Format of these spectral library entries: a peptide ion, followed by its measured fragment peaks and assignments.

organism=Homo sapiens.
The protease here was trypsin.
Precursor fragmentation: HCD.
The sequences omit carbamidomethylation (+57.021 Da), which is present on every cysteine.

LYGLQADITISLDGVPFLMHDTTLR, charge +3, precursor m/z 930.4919
136.076 20 Imm-Y
175.119 6 y1
201.124 6 int IS
217.134 6 int PF-28
245.129 8 int PF
249.160 35 a2
277.155 20 b2
299.172 9 int GLQ
315.131 7 int QAD
334.177 51 b3
358.213 6 int PFL
373.172 5 int SLDG
383.193 8
419.266 16 a4
447.261 7 b4
462.235 6 int YGLQ
485.235 5
490.300 14 y4
496.278 5
530.291 6
575.321 6 b5
605.327 9 y5
615.820 49 y10^2
693.866 5 y12^2
694.365 6 y12^2+i
742.386 18 y6
761.383 7 b7
851.437 7 y15^2
873.427 16 y7
874.440 10
957.507 6 b9-18
958.505 11 y17^2
986.511 9 y8
1072.562 5 y19^2
1108.078 6 y20^2
1108.579 10 y20^2+i
1230.634 100 y10
1386.726 11 y12
1501.750 8 y13
1701.870 9 y15
How sure: 0.99

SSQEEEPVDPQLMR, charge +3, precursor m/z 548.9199
129.102 3
169.133 10 int PV-28
175.118 7 y1
197.127 5 int PV
226.117 6 int PQ
241.080 8 int EE-18
258.107 4 int QE
259.090 5 int EE
285.118 3 b3-18
306.158 5 y2
312.153 22 int PVD
314.166 5 y5-17^2
322.679 31 y5^2
370.121 5 int EEE-18
380.192 4 y6^2
387.148 4 int QEE
388.132 3 int EEE
419.241 15 y3
432.170 7 b4
478.252 7 y8^2
498.181 4
516.190 4 int QEEE
530.274 5 y4-17
543.201 5 b5-18
547.299 15 y4
561.212 7 b5
573.801 3
623.335 6
627.324 3 y5-17
644.350 100 y5
654.232 4
671.342 7
672.241 7 b6-18
690.253 17 b6
716.384 12
759.377 31 y6
766.911 4
787.305 4 b7
858.447 4 y7
955.500 5 y8
How sure: 0.99

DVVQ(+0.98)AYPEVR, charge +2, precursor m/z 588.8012
120.081 11
129.103 16
130.087 9
136.076 16 Imm-Y
147.113 12
158.118 13
175.119 18 y1
187.108 80 a2
199.181 13
201.123 29 int VQ(+0.98)-28
204.135 16
215.103 72 b2
227.103 16 int PE
229.119 34 int VQ(+0.98)
231.098 11
243.099 10
274.188 27 y2
300.156 15 int VQ(+0.98)A
314.171 10 b3
319.162 14
338.134 15
356.145 9
374.157 12
443.214 10 b4
478.388 12
483.258 11 y4-17
500.284 54 y4
545.328 20
571.305 11
648.330 11
663.346 46 y5
666.416 10
705.376 34
734.383 100 y6
804.452 18
845.410 14 y7-18
848.428 15
863.426 95 y7
930.437 13
962.497 43 y8
How sure: 0.99

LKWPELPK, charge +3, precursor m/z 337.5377
101.107 6 Imm-K
102.055 8 Imm-E
110.071 9
116.070 6
120.081 49
129.102 100 y1-18
130.065 22
130.086 18 y1-17
132.080 7
136.075 18
139.086 5
147.112 32 y1
151.137 6
159.091 32 Imm-W
170.059 18
175.118 6
226.154 19 y2-18
227.102 24 int PE
242.185 9 b2
244.164 87 y2
249.164 11
256.143 7
270.159 6
298.153 15
315.181 5 int KW
317.152 6
340.184 16 int PEL
357.248 19 y3
384.237 6
413.180 8 int WPE
428.263 12 b3
449.262 7 y7^2
449.762 8 y7^2+i
468.280 9 y4-18
486.291 6 y4
547.324 7
583.342 40 y5
637.335 5 b5-17
654.357 9 b5
769.418 8 y6
How sure: 0.99